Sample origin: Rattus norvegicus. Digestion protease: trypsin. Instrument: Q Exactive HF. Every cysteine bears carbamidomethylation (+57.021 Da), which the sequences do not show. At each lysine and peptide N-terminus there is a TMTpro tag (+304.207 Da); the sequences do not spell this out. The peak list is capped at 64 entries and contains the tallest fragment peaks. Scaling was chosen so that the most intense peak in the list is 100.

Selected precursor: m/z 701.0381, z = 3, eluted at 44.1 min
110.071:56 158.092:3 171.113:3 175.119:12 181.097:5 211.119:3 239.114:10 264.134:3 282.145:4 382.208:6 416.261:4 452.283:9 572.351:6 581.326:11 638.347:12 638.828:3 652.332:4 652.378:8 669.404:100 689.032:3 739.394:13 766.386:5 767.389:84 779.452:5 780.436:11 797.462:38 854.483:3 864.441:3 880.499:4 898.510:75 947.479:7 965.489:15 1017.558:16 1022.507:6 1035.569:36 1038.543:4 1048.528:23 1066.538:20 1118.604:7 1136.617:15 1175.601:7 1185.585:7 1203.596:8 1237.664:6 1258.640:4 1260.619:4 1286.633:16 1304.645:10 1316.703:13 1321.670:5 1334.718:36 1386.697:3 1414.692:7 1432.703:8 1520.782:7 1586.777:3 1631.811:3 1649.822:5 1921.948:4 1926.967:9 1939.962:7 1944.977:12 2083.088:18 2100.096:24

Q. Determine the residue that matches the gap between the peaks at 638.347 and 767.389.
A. Gap: 129.042 | Match: glutamate (E) | Residue mass: 129.043

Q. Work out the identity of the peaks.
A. Imm-H = 110.071, y1-NH3+ = 158.092, y1+ = 175.119, TH-CO internal = 211.119, TH internal = 239.114, QPGV internal = 382.208, y3+ = 416.261, b1+ = 452.283, y5+ = 572.351, b2+ = 581.326, b3+ = 638.347, y6-NH3+ = 652.378, y6+ = 669.404, a4+ = 739.394, b4+ = 767.389, y7-NH3+ = 780.436, y7+ = 797.462, b5+ = 864.441, y8-H2O+ = 880.499, y8+ = 898.510, b6-H2O+ = 947.479, b6+ = 965.489, y9-H2O+ = 1017.558, y9+ = 1035.569, a7+ = 1038.543, b7-H2O+ = 1048.528, b7+ = 1066.538, y10-H2O+ = 1118.604, y10+ = 1136.617, a8+ = 1175.601, b8-H2O+ = 1185.585, b8+ = 1203.596, y11+ = 1237.664, b9-H2O+ = 1286.633, b9+ = 1304.645, y12-H2O+ = 1316.703, y12+ = 1334.718, b10-H2O+ = 1414.692, b10+ = 1432.703, y14+ = 1520.782, b12+ = 1586.777, y15-H2O+ = 1631.811, y15+ = 1649.822

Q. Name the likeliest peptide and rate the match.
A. {"FEGEPTTHTQPGVQLR": 0.99}

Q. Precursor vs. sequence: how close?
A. Calculation gives m/z 701.0381, hence an error of 0.0 ppm.

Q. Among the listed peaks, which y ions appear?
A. y1, y3, y5, y6, y7, y8, y9, y10, y11, y12, y14 and y15.

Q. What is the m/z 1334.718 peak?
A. The peak at m/z 1334.718 comes from y12+, that is, the last 12 residues (PTTHTQPGVQLR), charge 1+.